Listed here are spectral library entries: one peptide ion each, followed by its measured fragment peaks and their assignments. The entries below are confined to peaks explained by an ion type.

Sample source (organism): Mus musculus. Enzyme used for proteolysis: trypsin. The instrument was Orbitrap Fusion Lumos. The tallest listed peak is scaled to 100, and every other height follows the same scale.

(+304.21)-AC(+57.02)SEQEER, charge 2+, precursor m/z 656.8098
158.092 → 7 y1-NH3
175.119 → 38 y1
287.135 → 5 y2-NH3
304.161 → 38 y2
305.214 → 6 whole tag
376.251 → 12 b1
377.112 → 4 C(+57.02)SE internal
433.204 → 5 y3
505.171 → 3 C(+57.02)SEQ internal
536.281 → 10 b2
543.251 → 3 y4-H2O
544.235 → 4 y4-NH3
561.262 → 20 y4
605.302 → 4 b3-H2O
623.313 → 8 b3
690.304 → 4 y5
724.360 → 4 a4
752.355 → 19 b4
777.336 → 7 y6
880.414 → 12 b5
937.366 → 10 y7
1009.455 → 9 b6
1312.611 → 100 parent
Est. probability: 0.99

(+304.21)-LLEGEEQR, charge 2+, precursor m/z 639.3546
112.087 → 9 imm R-NH3
157.108 → 7 y1-H2O
158.092 → 31 y1-NH3
175.119 → 98 y1
286.151 → 27 y2-NH3
303.177 → 100 y2
305.214 → 74 whole tag
390.303 → 29 a1
418.298 → 53 b1
432.220 → 35 y3
531.382 → 27 b2
601.257 → 8 y5-NH3
618.283 → 90 y5
660.424 → 27 b3
717.445 → 16 b4
747.324 → 13 y6
818.490 → 8 a5
846.487 → 23 b5
860.408 → 25 y7
975.529 → 14 b6
Est. probability: 0.99

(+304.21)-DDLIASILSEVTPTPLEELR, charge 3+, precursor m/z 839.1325
158.092 → 6 y1-NH3
171.112 → 8 TP-CO internal
173.128 → 7 SI-CO internal
175.118 → 22 y1
183.112 → 8 SI-H2O internal
183.148 → 7 PL-CO internal
199.071 → 4 SE-H2O internal
199.107 → 8 TP internal
201.123 → 14 SI internal
211.143 → 5 PL internal
215.139 → 5 LE-CO internal
217.081 → 8 SE internal
229.118 → 7 DL internal
243.133 → 7 LE internal
259.092 → 5 EE internal
288.202 → 12 y2
300.155 → 4 TPT internal
305.214 → 18 whole tag
340.186 → 7 PLE internal
417.196 → 4 SEVT internal
420.241 → 19 b1
469.229 → 7 PLEE internal
535.268 → 26 b2
546.287 → 5 y4
648.352 → 95 b3
733.444 → 5 a4
739.397 → 13 y6-NH3
756.424 → 22 y6
761.436 → 50 b4
832.473 → 59 b5
857.472 → 5 y7
901.494 → 96 b6-H2O
919.505 → 48 b6
936.515 → 6 y8-H2O
937.501 → 6 y8-NH3
954.524 → 100 y8
1014.578 → 15 b7-H2O
1032.586 → 10 b7
1055.572 → 54 y9
1145.671 → 5 b8
1154.640 → 35 y10
1283.682 → 12 y11
1352.705 → 4 y12-H2O
1370.714 → 30 y12
1483.797 → 10 y13
Est. probability: 0.99

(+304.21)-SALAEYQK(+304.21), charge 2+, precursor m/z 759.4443
136.075 → 23 imm Y
305.214 → 58 whole tag
364.251 → 13 a1
392.246 → 51 b1
435.288 → 16 a2
445.273 → 9 b2-H2O
451.320 → 100 y1
463.283 → 58 b2
548.372 → 16 a3
561.369 → 4 y2-H2O
562.352 → 19 y2-NH3
576.367 → 59 b3
579.378 → 23 y2
619.408 → 5 a4
647.404 → 41 b4
742.441 → 24 y3
748.452 → 10 a5
776.446 → 62 b5
871.483 → 12 y4
911.514 → 7 a6
939.509 → 16 b6
942.520 → 15 y5
1055.602 → 7 y6
1067.564 → 11 b7
Est. probability: 0.99